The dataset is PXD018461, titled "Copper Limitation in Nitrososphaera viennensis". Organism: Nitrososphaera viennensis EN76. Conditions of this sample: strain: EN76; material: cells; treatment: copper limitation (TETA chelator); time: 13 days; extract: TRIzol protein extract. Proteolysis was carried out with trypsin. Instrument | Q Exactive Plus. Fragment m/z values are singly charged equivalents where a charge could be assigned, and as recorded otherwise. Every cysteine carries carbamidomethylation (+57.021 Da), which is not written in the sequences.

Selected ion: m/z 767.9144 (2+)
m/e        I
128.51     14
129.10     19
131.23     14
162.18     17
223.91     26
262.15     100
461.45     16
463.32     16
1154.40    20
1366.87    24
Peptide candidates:
- KFLKENLDAVDSR, 60%
Neutral mass: 1533.814 Da
Peak annotations: [(262.15, "y2")]